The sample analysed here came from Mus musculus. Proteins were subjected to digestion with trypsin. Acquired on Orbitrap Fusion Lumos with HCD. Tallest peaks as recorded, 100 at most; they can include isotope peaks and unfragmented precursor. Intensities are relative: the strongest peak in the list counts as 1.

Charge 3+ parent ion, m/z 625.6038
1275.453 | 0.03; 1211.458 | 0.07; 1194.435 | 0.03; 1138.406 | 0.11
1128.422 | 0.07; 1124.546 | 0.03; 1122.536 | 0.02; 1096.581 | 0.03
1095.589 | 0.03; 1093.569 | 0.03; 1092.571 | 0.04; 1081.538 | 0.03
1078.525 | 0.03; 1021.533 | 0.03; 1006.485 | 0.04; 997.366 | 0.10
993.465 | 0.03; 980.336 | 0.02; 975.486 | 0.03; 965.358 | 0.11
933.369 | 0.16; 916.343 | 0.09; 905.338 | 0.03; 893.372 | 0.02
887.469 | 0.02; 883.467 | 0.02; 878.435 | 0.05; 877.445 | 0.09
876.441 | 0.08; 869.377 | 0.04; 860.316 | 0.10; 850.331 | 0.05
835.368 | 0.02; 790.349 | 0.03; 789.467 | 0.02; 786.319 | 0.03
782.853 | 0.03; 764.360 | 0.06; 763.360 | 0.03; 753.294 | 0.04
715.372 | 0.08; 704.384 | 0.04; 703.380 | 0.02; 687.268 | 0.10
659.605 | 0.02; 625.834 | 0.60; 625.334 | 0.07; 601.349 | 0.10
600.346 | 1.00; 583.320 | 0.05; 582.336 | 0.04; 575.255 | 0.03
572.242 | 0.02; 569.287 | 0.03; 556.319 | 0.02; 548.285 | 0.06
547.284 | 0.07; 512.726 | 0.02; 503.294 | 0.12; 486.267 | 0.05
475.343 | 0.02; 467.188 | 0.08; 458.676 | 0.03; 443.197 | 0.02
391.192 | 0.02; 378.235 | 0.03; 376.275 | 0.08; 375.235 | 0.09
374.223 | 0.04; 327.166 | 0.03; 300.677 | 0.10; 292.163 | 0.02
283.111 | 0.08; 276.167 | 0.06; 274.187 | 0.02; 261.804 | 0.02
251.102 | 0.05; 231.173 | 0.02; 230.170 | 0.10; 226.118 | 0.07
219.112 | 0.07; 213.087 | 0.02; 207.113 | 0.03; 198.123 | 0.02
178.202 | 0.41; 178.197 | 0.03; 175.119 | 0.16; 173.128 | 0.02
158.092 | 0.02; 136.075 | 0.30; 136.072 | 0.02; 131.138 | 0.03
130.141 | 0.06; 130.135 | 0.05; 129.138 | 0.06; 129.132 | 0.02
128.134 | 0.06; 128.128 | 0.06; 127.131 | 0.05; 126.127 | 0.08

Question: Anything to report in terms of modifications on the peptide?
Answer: Yes. To report: oxidation on M1.

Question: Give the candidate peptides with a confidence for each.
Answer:
* M(+15.99)YGRDNEDYDPQTVR - 0.99

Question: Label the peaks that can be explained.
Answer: 600.346 -> y5, 136.075 -> imm(Y), 175.119 -> y1, 933.369 -> b8-CH4SO, 503.294 -> y4, 300.677 -> y5^2, 997.366 -> b8, 601.349 -> y5 isotope, 375.235 -> y3, 126.127 -> reporter, 283.111 -> a2, 715.372 -> y6, 1211.458 -> b10-CH4SO, 226.118 -> internal PQ, 129.138 -> reporter, 130.141 -> reporter, 128.134 -> reporter, 128.128 -> reporter, 127.131 -> reporter, 583.320 -> y5-NH3, 878.435 -> y7, 130.135 -> reporter, 486.267 -> y4-NH3, 582.336 -> y5-H2O, 753.294 -> b6, 993.465 -> y8, 327.166 -> internal PQT, 782.853 -> y13^2, 1275.453 -> b10, 575.255 -> b5-CH4SO, 131.138 -> reporter, 158.092 -> y1-NH3, 443.197 -> internal GRDN, 292.163 -> y5-NH3^2, 129.132 -> reporter, 274.187 -> y2, 980.336 -> b8-NH3, 198.123 -> internal PQ-CO, 213.087 -> internal DP

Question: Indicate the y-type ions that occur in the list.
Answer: y1, y2, y3, y4, y5, y6, y7, y8 and y13.

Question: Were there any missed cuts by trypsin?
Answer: The number of missed sites is 1: after R4.